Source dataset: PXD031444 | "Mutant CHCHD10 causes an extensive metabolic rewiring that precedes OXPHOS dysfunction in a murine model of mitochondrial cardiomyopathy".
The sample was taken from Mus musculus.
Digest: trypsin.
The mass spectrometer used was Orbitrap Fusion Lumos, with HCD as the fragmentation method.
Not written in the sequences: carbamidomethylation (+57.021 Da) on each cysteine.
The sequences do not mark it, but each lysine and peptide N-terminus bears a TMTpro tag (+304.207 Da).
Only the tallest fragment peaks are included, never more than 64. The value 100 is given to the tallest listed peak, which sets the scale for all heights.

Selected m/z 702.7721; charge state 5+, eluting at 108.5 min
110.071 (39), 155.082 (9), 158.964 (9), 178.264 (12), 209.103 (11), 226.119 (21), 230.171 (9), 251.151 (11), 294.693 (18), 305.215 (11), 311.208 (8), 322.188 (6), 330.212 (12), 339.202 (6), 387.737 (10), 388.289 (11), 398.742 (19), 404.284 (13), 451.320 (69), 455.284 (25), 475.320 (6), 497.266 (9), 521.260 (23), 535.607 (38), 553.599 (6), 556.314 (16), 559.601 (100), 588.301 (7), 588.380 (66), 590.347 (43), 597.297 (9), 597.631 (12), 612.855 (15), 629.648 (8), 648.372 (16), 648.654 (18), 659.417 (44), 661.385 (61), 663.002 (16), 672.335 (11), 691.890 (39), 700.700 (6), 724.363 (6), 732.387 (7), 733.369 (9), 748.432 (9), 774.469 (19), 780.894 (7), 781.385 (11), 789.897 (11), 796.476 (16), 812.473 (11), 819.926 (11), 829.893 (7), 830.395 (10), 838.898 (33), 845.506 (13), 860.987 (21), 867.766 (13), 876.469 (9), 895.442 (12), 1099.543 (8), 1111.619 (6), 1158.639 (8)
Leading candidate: VADALANAAGHLDDLPGALSALSDLHAHK plus a calcium ion in place of two protons (+37.947 Da), site not determined
Assignment confidence: highly likely, 90%
Lower-ranked matches: none
Ion assignments:
110.071 39 imm(H)
155.082 9 internal PG
158.964 9 ?
178.264 12 ?
209.103 11 internal HA
226.119 21 internal PGA
230.171 9 ?
251.151 11 internal HL
294.693 18 y2 2+
305.215 11 tag ion
311.208 8 ?
322.188 6 internal LHA
330.212 12 y3 2+
339.202 6 internal LPGA
387.737 10 ?
388.289 11 ?
398.742 19 y4 2+
404.284 13 b1
451.320 69 y1
455.284 25 y5 2+
475.320 6 b2
497.266 9 ?
521.260 23 ?
535.607 38 ?
553.599 6 ?
556.314 16 y7 2+
559.601 100 ?
588.301 7 ?
588.380 66 y2
590.347 43 b3
597.297 9 ?
597.631 12 ?
612.855 15 y8 2+
629.648 8 ?
648.372 16 y9 2+
648.654 18 ?
659.417 44 y3
661.385 61 b4
663.002 16 ?
672.335 11 ?
691.890 39 y10 2+
700.700 6 ?
724.363 6 ?
732.387 7 ?
733.369 9 ?
748.432 9 y11 2+
774.469 19 b5
780.894 7 ?
781.385 11 ?
789.897 11 ?
796.476 16 y4
812.473 11 ?
819.926 11 ?
829.893 7 b14-H2O 2+
830.395 10 b14-H2O 2+ isotope
838.898 33 b14 2+
845.506 13 b6
860.987 21 y14 2+
867.766 13 ?
876.469 9 ?
895.442 12 b15 2+
1099.543 8 b20-NH3 2+
1111.619 6 y7
1158.639 8 b10